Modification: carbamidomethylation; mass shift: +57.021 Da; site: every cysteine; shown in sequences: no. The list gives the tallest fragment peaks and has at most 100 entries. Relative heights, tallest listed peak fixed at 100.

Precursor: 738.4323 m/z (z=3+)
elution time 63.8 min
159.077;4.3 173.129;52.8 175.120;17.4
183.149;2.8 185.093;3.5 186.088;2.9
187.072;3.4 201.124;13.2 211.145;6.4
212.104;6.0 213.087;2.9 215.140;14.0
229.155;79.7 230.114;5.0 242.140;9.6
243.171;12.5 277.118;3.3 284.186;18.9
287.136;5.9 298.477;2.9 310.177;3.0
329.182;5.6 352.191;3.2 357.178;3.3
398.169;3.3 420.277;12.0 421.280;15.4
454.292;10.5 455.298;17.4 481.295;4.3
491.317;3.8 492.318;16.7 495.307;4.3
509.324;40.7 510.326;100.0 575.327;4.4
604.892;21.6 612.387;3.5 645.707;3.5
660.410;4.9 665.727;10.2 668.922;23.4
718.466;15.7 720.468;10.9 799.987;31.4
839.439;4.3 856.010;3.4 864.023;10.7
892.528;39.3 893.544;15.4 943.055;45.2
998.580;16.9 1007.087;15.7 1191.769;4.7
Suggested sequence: TVQTGQYVQPGIVLATLLRR (0.90)
Mods: none | Molecular formula: C99H169N29O28 | Calculated monoisotopic mass: 2212.2692 Da | Mass error: +2.7 ppm | Cleavages seen: 9 of 19 | Protein's organism: Myxococcus xanthus | Observed mass: 2212.275 Da
Assigned peaks: a2 (173.129); y1 (175.120); b2 (201.124); internal-QTG (287.136); b3 (329.182); y11++ (604.892); y12-NH3++ (660.410); y12++ (668.922); y13++ (718.466); y14++ (799.987); y15++ (864.023); y16++ (892.528); y17++ (943.055); y18-NH3++ (998.580); y18++ (1007.087); y11-NH3 (1191.769)

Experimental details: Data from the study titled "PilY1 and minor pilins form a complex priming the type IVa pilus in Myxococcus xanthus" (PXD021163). Species of origin: Myxococcus xanthus DK 1622. The study asks how PilY1 and four minor pilins contribute to type IVa pilus extension in Myxococcus xanthus. Label-free proteomics was used on whole-cell extracts of cells grown on CTT agar and on pull-downs of tagged PilY1.3 or PilW3 against tagged GFP controls, to find interaction partners within the pilus machine. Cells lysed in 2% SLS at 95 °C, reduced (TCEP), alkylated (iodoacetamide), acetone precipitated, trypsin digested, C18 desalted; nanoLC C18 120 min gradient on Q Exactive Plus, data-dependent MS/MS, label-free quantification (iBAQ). The sample: strain: DK1622 derivative. Digestion of the proteins employed trypsin.